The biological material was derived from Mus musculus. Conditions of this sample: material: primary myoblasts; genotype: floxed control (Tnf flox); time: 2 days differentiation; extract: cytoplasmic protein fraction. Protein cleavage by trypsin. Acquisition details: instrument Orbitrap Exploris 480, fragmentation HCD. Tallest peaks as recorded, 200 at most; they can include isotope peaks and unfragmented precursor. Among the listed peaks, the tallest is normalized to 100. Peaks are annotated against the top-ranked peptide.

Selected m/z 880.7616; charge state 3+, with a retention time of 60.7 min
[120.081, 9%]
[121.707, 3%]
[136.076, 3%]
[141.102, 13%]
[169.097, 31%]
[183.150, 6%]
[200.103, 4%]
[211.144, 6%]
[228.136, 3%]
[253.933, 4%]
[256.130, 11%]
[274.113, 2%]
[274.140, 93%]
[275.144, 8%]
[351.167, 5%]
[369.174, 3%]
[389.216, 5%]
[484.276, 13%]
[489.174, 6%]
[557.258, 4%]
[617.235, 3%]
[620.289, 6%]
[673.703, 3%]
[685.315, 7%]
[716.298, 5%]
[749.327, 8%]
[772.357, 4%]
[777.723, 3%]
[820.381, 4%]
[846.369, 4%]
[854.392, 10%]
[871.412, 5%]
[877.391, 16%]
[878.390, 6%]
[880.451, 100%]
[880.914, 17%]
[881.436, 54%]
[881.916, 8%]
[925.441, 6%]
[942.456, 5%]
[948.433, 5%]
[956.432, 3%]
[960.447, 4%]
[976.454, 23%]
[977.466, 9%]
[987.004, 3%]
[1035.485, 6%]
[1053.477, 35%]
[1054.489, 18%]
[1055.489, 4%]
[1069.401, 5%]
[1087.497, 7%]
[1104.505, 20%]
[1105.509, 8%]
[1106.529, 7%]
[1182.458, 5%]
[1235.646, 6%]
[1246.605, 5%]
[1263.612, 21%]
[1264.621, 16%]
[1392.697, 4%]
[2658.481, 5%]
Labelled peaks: y3 +PAS (274.14); y5 +PL (484.28); b3 +FLQ (389.22); b5 +C[Carbamidomethyl]A (620.29); b6 +E (749.33); b7 +Q (877.39); b8 +V (976.45); b9 +Q (1104.51); y3-H2O (256.13); b9-NH3 (1087.50); internal-PA-CO (141.10); internal-PA (169.10); internal-PL-CO (183.15); internal-AQ (200.10); internal-PL (211.14); internal-QV (228.14); internal-PPSS (369.17); internal-QC[Carbamidomethyl]AE (489.17); internal-PTTGEA (557.26); F immonium (120.08); y3 iso1 (275.14); b7 iso1 (878.39); b9 iso1 (1105.51)
Candidate peptides:
  FLQC[Carbamidomethyl]AEQVQPPSSPTTGEAQPLPAS [0.90]
Elemental formula: C114H178N30O40S
Theoretical neutral mass: 2639.2537 Da
Mass error: +3.5 ppm
Bond coverage: 8 of 24
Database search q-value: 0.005
Protein match: Coiled-coil-helix-coiled-coil-helix domain-containing protein 5 (Chchd5, Q9CQP3)
Organism: Mus musculus